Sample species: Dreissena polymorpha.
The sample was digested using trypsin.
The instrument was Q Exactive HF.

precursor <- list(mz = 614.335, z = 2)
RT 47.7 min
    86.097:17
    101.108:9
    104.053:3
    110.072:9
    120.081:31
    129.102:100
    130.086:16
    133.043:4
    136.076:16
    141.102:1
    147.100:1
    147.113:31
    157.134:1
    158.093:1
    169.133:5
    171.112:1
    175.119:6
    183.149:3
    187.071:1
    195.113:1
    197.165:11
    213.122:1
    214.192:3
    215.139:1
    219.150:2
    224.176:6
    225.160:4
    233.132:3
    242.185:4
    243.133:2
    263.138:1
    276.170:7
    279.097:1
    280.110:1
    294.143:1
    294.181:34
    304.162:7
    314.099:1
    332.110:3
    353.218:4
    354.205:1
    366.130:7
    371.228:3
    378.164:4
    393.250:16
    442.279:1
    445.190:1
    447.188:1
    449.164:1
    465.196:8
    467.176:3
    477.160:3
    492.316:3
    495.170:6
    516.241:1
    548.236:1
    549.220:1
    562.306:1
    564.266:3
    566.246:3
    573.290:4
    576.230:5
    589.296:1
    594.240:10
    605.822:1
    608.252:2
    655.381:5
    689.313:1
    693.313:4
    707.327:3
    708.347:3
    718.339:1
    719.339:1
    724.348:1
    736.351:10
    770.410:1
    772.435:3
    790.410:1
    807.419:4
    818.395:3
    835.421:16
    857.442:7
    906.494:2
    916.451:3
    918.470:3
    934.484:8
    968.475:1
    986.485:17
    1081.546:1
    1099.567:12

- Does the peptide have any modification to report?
  No, nothing to report.

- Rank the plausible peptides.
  {"KLESDYVVFK": "confident, 99%"}

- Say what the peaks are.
    129.102 y1-H2O
  294.181 y2
  147.113 y1
  120.081 immonium F
  986.485 y8
  86.097 immonium L/I
  130.086 y1-NH3
  393.250 y3
  136.076 immonium Y
  835.421 b7
  1099.567 y9
  736.351 b6
  101.108 a1
  465.196 int. SDYV
  934.484 b8
  366.130 int. SDY
  857.442 y7
  276.170 y2-H2O
  495.170 int. ESDY
  224.176 b2-H2O
  655.381 y5
  573.290 b5
  353.218 b3-H2O
  807.419 a7
  242.185 b2
  378.164 int. DYV
  225.160 b2-NH3
  332.110 int. ESD
  492.316 y4
  371.228 b3
  818.395 b7-NH3
  214.192 a2
  243.133 int. LE
  906.494 a8
  215.139 int. LE-CO
  968.475 y8-H2O
  770.410 y6
  605.822 precursor-NH3++
  263.138 int. YV
  718.339 b6-H2O
  279.097 int. DY
  354.205 b3-NH3
  445.190 int. LESD
  1081.546 b9
  314.099 int. ESD-H2O
Probable co-eluting peptide: M[Oxidation]LDAEDMVNSAKPDER (3+), giving y1 175.119, y2 304.162, b4 447.188, y4 516.241, b5 576.230, y8 916.451